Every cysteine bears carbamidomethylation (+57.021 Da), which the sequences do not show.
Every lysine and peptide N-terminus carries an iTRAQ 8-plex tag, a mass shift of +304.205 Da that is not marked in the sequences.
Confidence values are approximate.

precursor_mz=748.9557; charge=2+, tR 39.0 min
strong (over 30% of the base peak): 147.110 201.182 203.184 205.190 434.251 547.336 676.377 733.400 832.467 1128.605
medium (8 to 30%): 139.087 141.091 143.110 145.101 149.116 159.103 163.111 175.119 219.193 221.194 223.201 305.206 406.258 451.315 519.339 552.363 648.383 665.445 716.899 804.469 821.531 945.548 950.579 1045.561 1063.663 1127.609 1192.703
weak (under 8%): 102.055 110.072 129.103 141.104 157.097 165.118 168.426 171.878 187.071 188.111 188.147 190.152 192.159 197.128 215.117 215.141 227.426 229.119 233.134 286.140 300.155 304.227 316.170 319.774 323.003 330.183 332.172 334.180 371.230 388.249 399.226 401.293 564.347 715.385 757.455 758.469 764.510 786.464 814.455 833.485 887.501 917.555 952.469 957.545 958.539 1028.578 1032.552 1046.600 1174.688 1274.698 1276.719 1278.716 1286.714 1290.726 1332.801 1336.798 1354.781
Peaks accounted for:
y1: 451.32
y2: 552.36
y3: 665.45
y4: 764.51
y5: 821.53
y6: 950.58
y7: 1063.66
b1: 434.25
b2: 547.34
b3: 676.38
b4: 733.40
b5: 832.47
b6: 945.55
b7: 1046.60
b4-H2O: 715.39
b5-H2O: 814.46
b7-H2O: 1028.58
a1: 406.26
a2: 519.34
a3: 648.38
a5: 804.47
a6: 917.56
internal-GV-CO: 129.10
internal-GV: 157.10
internal-EG: 187.07
internal-EGV: 286.14
internal-LEG: 300.16
immonium E: 102.06
First choice: ELEGVITK, 0.99
Formula: C53[13C]14H117N15[15N]2O20; Theoretical neutral mass: 1495.9071 Da; Precursor error: -6.9 ppm; Matched intensity: 45%; Cleavages seen: 7 of 7; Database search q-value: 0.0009

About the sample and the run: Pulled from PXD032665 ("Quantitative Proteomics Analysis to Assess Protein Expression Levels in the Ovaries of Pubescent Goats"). The sample is from Capra hircus. Conditions of this sample: strain: Anhui white goat; material: ovary; itraq mix: prepubertal and pubertal ovaries. The digesting enzyme was trypsin. Spectra were acquired on Q Exactive HF.